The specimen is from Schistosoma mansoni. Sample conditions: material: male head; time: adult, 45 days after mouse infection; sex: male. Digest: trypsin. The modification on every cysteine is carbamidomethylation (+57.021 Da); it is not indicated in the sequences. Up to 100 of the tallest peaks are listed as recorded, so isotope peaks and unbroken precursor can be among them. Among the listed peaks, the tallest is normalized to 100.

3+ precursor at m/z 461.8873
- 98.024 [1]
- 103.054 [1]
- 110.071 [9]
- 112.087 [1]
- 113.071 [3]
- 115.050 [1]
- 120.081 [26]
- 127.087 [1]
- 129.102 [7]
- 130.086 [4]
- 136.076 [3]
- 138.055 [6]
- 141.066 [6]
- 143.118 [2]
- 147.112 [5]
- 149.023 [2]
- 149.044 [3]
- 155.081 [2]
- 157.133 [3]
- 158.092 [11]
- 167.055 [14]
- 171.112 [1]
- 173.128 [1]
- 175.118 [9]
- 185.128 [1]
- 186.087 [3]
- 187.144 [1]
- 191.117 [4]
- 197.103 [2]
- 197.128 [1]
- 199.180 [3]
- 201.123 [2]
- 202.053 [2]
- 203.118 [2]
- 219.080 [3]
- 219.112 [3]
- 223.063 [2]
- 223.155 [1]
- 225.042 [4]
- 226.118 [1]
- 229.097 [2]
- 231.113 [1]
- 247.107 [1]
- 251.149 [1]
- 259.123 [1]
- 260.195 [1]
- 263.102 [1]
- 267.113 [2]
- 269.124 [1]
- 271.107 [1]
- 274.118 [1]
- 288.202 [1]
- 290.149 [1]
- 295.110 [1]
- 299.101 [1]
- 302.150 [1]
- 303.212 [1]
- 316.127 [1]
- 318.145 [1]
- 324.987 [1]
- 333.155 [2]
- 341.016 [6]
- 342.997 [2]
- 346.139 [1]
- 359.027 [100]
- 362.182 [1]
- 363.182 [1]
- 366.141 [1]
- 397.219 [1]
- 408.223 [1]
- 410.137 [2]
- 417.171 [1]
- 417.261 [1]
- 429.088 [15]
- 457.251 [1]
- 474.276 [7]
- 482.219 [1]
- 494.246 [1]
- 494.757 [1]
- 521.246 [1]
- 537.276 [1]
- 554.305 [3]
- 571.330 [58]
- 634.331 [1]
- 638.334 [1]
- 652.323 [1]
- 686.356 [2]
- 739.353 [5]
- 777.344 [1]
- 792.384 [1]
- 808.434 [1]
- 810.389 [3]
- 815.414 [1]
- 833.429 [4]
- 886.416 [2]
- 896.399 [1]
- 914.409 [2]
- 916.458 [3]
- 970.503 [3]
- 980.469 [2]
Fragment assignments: 112.087 = immonium R-NH3, 120.081 = immonium F, 158.092 = a2, 175.118 = y1, 186.087 = b2, 269.124 = int PGN, 290.149 = int AFA, 303.212 = y2, 316.127 = b3-NH3, 333.155 = b3, 397.219 = int PGNK, 410.137 = int M[Oxidation]FD, 417.261 = y3, 457.251 = y4-NH3, 474.276 = y4, 482.219 = y8-NH3++, 554.305 = y5-NH3, 571.330 = y5, 686.356 = y6, 815.414 = y7-H2O, 833.429 = y7, 916.458 = y8-CH4SO, 980.469 = y8
Interpretation: NAFAM[Oxidation]FDPGNKR
ID confidence: 99%
Not ruled out: n/a
Modified residues: oxidation on M5
Calculated monoisotopic mass: 1382.6401 Da
Precursor mass error: -0.0 ppm
Share of listed intensity explained: 33%
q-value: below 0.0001
Protein match: Myosin regulatory light chain, putative (G4LUD9)
Protein's organism: Schistosoma mansoni
Precursor neutral mass: 1382.640 Da
Residues the ladder does not order: N1-A2